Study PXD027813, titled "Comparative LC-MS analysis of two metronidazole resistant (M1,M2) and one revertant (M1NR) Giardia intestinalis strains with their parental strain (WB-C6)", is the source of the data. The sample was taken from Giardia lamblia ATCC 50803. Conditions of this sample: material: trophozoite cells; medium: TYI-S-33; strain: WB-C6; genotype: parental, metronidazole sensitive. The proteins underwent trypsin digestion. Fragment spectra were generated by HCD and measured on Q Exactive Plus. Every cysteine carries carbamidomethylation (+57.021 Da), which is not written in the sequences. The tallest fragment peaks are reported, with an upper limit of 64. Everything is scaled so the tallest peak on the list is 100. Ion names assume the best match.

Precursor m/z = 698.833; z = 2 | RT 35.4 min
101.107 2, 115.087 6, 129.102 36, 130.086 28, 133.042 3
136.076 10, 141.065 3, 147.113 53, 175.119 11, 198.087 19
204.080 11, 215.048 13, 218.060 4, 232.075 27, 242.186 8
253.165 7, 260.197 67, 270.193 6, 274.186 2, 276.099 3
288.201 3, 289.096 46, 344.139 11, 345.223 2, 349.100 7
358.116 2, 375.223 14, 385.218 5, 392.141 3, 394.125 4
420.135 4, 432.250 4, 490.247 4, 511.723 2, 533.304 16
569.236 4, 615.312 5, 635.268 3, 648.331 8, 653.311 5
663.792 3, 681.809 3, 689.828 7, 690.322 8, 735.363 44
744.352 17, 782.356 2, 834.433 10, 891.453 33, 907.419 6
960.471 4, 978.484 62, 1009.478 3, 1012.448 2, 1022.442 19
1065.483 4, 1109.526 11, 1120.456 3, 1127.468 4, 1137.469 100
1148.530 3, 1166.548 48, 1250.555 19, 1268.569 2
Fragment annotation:
| m/z | ion |
|---|---|
| 101.107 | K immonium |
| 129.102 | y1-H2O+ |
| 130.086 | y1-NH3+ |
| 136.076 | Y immonium |
| 147.113 | y1+ |
| 242.186 | y2-H2O+ |
| 253.165 | b2-NH3+ |
| 260.197 | y2+ |
| 270.193 | b2+ |
| 375.223 | y3+ |
| 385.218 | b3+ |
| 394.125 | internal YDD |
| 490.247 | y4+ |
| 511.723 | b8++ |
| 569.236 | b9++ |
| 615.312 | b5+ |
| 653.311 | y5+ |
| 689.828 | p-H2O++ |
| 690.322 | p-NH3++ |
| 744.352 | b6+ |
| 782.356 | y6+ |
| 907.419 | b7+ |
| 1012.448 | y8+ |
| 1022.442 | b8+ |
| 1127.468 | y9+ |
| 1137.469 | b9+ |
| 1250.555 | b10+ |
Assignment: LRDTEEYDDLK
P(correct): 99%
Modified residues: none | Calculated monoisotopic mass: 1395.6518 Da | Bonds covered: 8 of 10 | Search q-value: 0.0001 | Residues the ladder does not order: L1-R2, T4-E5